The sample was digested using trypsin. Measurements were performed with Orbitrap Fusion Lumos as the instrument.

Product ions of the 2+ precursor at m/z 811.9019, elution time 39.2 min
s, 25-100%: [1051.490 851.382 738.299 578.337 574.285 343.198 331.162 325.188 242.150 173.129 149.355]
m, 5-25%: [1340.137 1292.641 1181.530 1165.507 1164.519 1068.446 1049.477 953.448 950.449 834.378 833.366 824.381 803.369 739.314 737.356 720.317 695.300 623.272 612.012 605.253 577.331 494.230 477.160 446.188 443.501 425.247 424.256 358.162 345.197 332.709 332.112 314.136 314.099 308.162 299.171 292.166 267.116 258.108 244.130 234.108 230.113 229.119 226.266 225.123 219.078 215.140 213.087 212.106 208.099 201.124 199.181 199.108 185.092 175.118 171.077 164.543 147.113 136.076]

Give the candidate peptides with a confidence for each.
LQTVLDESYKDPTN
Probability correct: 99%

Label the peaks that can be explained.
136.076: immonium Y | 173.129: internal TV-CO | 185.092: internal DP-CO | 199.108: internal PT | 201.124: internal TV | 213.087: internal DP | 225.123: b2-NH3 | 229.119: internal LD | 230.113: internal QT | 234.108: y2 | 242.150: b2 | 244.130: internal KD | 292.166: internal YK | 314.099: internal DES-H2O | 314.136: y3-NH3 | 325.188: b3-H2O | 331.162: y3 | 332.112: internal DES | 343.198: b3 | 358.162: internal LDE | 424.256: b4-H2O | 425.247: b4-NH3 | 446.188: y4 | 574.285: y5 | 720.317: y6-NH3 | 737.356: y6 | 824.381: y7 | 1068.446: y9 | 1164.519: y10-NH3 | 1181.530: y10 | 1292.641: b11